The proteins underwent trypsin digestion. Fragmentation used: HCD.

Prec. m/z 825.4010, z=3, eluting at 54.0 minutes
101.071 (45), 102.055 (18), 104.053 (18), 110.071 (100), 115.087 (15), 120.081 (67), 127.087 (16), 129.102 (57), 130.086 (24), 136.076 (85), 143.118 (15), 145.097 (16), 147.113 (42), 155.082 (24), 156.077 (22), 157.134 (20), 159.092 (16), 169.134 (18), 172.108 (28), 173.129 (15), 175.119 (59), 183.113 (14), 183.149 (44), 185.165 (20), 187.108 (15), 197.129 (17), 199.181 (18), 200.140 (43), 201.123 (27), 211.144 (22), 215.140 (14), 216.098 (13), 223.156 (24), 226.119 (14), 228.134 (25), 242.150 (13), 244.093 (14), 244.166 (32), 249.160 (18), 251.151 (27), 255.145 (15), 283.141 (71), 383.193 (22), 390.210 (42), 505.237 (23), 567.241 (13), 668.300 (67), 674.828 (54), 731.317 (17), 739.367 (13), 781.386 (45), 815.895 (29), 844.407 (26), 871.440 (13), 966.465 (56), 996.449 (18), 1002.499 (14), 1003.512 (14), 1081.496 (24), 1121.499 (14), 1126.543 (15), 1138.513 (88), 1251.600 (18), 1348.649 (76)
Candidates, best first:
  STGDELQLPGQPLGDGQIYDTNR | 0.99
Modifications: none | Elemental formula: C104H164N30O40 | Intensity explained: 46% | Cleavages seen: 12 of 22 | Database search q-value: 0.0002
Explained peaks:
101.071 imm Q
102.055 imm E
136.076 imm Y
175.119 y1
283.141 internal PGQ
383.193 internal PLGD
390.210 y3
505.237 y4
668.300 y5
674.828 y12 2+
731.317 b7
781.386 y6
815.895 y15 2+
844.407 b8
966.465 y8
1081.496 y9
1126.543 b11
1138.513 y10
1251.600 y11
1348.649 y12